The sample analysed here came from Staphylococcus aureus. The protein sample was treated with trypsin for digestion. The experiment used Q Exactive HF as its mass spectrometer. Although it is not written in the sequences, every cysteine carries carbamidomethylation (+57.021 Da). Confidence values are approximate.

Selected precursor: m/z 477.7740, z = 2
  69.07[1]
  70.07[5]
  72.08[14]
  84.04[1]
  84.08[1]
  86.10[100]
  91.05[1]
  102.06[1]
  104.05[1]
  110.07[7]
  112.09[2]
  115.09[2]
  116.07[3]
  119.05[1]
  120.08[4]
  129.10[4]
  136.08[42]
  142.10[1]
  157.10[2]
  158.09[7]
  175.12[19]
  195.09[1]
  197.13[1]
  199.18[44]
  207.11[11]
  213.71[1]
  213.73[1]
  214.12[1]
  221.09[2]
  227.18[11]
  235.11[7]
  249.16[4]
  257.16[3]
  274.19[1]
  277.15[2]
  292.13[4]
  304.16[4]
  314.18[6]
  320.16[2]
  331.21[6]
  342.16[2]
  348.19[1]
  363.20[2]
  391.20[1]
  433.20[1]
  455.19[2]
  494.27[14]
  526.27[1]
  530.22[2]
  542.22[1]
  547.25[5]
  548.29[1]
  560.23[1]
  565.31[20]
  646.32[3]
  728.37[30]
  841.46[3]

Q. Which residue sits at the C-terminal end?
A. R = arginine.

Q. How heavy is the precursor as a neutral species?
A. Evaluating 2 × (m/z − 1.00728) gives 953.533 Da.

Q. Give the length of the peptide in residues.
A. Peptide length = 8 residues.

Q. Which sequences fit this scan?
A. LLYAYGVR
P(correct): 99%

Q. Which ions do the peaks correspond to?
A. y(1) = 175.12, y(2) = 274.19, y(3) = 331.21, y(4) = 494.27, y(5) = 565.31, y(6) = 728.37, y(7) = 841.46, b(2) = 227.18, y(1)-NH3 = 158.09, y(2)-NH3 = 257.16, y(3)-NH3 = 314.18, a(2) = 199.18, internal GV-CO = 129.10, internal GV = 157.10, internal YA-CO = 207.11, internal YG = 221.09, internal YA = 235.11, internal LY-CO = 249.16, internal LY = 277.15, internal AYG = 292.13, internal YGV = 320.16, internal LYA = 348.19, internal AYGV = 391.20, internal YAYG = 455.19, Imm-V = 72.08, Imm-L/I = 86.10, Imm-R-NH3 = 112.09, Imm-Y = 136.08
Likely also present: FGHMSLIVNEER, charge 3, m/z 477.91; its peaks: y(2) = 304.16, b(3) = 342.16, y(3) = 433.20, y(4) = 547.25, b(5) = 560.23, y(5) = 646.32